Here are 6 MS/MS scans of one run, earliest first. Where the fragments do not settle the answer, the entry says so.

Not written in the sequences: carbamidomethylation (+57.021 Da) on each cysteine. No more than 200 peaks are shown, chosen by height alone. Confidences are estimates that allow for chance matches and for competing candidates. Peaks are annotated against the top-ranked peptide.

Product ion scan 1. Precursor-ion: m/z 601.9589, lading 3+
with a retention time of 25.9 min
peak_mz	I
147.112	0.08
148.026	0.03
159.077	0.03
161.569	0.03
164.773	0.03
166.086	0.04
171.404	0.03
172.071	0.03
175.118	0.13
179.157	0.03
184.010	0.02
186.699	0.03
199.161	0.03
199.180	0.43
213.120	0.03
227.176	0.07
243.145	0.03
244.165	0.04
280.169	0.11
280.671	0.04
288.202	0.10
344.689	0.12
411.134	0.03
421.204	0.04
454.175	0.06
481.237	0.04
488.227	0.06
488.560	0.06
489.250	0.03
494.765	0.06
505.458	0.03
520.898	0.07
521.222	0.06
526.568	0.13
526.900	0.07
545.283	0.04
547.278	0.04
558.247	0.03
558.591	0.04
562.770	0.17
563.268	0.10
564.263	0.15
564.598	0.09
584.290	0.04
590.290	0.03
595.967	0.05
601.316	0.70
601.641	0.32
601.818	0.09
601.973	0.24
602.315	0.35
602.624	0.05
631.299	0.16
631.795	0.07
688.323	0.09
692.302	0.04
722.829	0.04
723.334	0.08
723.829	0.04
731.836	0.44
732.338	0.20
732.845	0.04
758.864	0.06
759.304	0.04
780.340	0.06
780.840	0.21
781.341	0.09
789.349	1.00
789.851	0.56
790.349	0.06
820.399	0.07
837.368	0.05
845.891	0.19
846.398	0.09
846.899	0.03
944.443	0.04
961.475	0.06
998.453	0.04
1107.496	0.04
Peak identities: 789.349 y13++, 789.851 y13++ isotope, 731.836 y12++, 199.180 a2+, 780.840 y13-NH3++, 732.338 y12++ isotope, 845.891 y14++, 562.770 y9++, 631.299 y10++, 564.263 y14+++, 526.568 y13+++, 175.118 y1+, 344.689 y5++, 280.169 y4++, 563.268 y9++ isotope, 781.341 y13-NH3++ isotope, 688.323 y11++, 846.398 y14++ isotope, 564.598 y14+++ isotope, 631.795 y10++ isotope, 227.176 b2+, 526.900 y13+++ isotope, 488.560 y12+++ isotope, 780.340 y13-H2O++, 961.475 y8+, 790.349 y13++ 2nd isotope, 488.227 y12+++, 481.237 y8++, 722.829 y12-H2O++, 732.845 y12++ 2nd isotope, 1107.496 y9-NH3+, 280.671 y4++ isotope, 944.443 y8-NH3+, 846.899 y14++ 2nd isotope, 159.077 internal AS
Proposed sequence: LIDSNHYASDEVRD(+14.02)R
Assignment confidence: weak
Alternatives: LIDSNHYASDEVR(+14.02)DR (very weak); LIDSNHYASDE(+14.02)VRDR (very weak)
The peaks do not settle the modification site.

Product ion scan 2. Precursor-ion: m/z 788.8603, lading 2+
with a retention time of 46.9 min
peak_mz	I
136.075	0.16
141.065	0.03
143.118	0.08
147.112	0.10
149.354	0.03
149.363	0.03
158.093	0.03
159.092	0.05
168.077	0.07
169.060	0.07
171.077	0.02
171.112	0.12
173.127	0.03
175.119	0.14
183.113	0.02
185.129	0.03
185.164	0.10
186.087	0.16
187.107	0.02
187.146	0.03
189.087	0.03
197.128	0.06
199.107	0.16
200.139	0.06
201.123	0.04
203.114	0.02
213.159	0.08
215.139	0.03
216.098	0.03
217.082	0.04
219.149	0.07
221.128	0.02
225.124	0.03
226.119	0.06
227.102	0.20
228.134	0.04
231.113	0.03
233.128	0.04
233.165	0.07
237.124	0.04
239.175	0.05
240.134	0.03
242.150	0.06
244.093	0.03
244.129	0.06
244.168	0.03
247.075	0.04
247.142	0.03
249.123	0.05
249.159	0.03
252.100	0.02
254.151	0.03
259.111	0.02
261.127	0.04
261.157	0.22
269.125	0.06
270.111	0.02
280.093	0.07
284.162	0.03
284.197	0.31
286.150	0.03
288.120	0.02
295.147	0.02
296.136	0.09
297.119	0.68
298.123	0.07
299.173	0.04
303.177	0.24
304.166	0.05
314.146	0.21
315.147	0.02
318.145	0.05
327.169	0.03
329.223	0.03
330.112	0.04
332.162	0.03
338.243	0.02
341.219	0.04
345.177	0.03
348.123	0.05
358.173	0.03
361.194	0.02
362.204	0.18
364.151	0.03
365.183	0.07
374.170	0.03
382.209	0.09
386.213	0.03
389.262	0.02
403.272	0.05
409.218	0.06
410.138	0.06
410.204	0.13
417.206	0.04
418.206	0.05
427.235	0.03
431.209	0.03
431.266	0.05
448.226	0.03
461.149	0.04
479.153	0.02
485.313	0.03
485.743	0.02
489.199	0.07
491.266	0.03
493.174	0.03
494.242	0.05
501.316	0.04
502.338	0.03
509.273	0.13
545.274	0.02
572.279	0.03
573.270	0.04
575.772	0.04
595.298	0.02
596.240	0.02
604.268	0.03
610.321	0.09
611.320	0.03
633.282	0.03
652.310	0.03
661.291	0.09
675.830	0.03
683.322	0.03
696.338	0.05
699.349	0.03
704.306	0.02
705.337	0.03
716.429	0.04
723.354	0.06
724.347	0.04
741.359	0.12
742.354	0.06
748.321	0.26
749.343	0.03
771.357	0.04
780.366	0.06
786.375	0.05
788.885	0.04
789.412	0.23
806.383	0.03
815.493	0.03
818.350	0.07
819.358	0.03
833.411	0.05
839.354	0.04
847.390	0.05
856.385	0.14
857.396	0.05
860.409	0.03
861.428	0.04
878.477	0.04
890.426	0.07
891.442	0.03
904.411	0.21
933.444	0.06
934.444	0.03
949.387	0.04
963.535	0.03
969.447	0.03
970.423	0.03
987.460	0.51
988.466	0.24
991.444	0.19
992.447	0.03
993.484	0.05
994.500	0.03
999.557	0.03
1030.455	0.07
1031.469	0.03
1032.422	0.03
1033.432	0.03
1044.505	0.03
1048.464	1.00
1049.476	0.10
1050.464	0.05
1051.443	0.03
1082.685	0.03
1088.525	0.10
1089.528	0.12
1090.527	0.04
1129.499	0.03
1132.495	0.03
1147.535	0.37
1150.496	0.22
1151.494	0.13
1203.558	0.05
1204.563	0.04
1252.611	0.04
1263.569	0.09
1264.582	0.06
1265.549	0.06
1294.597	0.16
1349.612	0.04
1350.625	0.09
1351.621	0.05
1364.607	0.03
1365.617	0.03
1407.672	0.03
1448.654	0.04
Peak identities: 227.102 b2+, 199.107 a2+, 175.119 y1+, 1089.528 y9+ isotope, 1088.525 y9+, 1350.625 y11+, 890.426 y7+, 489.199 b4+, 494.242 y8++, 1203.558 y10+, 696.338 y5+, 159.092 imm W, 1351.621 y11+ isotope, 833.411 y6+, 417.206 y6++, 1090.527 y9+ 2nd isotope, 1204.563 y10+ isotope, 158.093 y1-NH3+, 1129.499 b10+, 374.170 b3+, 448.226 y3+, 431.209 y3-NH3+, 595.298 y4+, 361.194 y2+
Proposed sequence: PEFDTPGHTFSWR
Assignment confidence: strong
Mods: none; Mass error: -2.9 ppm

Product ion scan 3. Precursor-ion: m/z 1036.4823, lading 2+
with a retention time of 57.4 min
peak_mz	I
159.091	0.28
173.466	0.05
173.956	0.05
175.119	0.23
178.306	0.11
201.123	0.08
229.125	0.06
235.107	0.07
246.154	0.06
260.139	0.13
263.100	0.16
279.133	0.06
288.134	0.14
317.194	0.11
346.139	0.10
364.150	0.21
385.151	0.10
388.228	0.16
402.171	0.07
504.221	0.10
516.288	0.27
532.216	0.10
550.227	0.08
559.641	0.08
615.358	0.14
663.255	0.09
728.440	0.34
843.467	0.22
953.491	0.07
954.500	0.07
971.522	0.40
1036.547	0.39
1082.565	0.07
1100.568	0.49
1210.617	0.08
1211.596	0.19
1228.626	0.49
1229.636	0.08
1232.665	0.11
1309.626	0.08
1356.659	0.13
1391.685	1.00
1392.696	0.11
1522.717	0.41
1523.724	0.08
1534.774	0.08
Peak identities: -
Proposed sequence: unknown

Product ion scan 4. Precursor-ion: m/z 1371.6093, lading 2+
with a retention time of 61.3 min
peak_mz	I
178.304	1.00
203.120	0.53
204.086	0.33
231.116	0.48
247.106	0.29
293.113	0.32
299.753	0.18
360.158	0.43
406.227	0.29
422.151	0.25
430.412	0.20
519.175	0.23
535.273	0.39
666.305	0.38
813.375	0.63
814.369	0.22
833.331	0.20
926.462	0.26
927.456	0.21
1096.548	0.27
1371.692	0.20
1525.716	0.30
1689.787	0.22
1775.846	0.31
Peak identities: 813.375 y7+, 203.120 a2+, 231.116 b2+, 360.158 b3+, 535.273 y5+, 666.305 y6+, 293.113 internal EY, 1525.716 y14+, 406.227 y4+, 1096.548 y10+, 926.462 y8+
Proposed sequence: MVEYEDAQSYAEDNGLLFMETSAK picked at isotope +1
Assignment confidence: strong
Mods: none

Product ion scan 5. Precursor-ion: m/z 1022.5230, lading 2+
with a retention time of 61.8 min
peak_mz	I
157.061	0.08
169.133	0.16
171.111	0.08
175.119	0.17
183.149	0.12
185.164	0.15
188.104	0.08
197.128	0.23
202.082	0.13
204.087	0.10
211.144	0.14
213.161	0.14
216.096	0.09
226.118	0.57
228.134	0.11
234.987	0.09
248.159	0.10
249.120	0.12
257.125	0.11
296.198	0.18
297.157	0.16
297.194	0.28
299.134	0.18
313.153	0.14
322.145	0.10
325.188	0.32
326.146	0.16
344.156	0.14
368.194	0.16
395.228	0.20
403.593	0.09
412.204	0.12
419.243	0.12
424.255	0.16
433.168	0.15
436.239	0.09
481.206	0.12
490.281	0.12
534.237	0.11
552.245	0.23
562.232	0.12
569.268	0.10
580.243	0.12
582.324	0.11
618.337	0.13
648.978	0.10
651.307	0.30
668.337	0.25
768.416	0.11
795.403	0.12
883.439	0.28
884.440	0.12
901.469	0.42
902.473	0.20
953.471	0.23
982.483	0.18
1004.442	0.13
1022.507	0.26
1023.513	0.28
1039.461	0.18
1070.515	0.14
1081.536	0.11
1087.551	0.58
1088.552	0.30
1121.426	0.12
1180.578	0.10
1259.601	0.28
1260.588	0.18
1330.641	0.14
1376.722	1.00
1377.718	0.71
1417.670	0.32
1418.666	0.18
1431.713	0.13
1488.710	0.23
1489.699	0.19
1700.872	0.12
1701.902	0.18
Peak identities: 1376.722 y12+, 1377.718 y12+ isotope, 226.118 internal PGA, 325.188 internal PGAV, 651.307 b8-NH3+, 668.337 b8+, 552.245 b7-NH3+, 395.228 y3+, 299.134 internal NSP, 296.198 internal VPV, 326.146 b4-H2O+, 344.156 b4+, 313.153 internal SPGA, 481.206 b6-NH3+, 1081.536 y9+, 228.134 internal GAV, 257.125 b3+, 569.268 b7+, 248.159 y2+
Proposed sequence: AANSPGAVPVVESAWNVFTK
Assignment confidence: strong
Mods: none; Mass error: -5.4 ppm

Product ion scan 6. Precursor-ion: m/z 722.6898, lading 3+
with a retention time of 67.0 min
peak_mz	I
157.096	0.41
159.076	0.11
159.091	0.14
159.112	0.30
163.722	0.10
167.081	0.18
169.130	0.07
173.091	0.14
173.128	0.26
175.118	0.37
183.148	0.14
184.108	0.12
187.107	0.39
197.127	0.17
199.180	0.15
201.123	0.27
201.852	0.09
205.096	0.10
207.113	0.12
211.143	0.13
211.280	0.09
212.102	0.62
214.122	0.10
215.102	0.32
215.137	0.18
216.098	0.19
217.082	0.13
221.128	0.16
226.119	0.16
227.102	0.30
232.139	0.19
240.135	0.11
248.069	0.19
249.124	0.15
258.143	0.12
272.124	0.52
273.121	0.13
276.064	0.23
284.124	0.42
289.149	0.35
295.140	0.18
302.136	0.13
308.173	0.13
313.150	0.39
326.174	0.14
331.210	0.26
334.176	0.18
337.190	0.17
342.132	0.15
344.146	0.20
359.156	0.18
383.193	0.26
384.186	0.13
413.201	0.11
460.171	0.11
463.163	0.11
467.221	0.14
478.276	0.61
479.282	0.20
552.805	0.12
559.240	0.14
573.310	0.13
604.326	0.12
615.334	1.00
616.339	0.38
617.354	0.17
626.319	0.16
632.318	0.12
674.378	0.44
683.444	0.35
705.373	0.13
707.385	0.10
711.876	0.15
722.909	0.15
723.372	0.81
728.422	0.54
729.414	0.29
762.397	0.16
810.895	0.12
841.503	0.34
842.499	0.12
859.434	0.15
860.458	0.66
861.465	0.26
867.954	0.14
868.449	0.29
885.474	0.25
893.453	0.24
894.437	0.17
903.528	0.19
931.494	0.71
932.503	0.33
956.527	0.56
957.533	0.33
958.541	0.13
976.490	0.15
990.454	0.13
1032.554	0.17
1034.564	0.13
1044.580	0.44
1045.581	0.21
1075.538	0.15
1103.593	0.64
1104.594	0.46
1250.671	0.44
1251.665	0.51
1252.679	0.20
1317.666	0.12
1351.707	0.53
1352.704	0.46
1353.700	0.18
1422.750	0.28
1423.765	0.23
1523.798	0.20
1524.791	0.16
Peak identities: -
Proposed sequence: none found

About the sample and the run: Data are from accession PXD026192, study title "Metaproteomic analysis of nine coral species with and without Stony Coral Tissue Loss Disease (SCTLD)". Sample conditions: organism: Dichocoenia stokesii; material: coral nubbin (tissue with skeleton). Proteins were cut into peptides with trypsin. Instrument for these spectra: Orbitrap Fusion Lumos.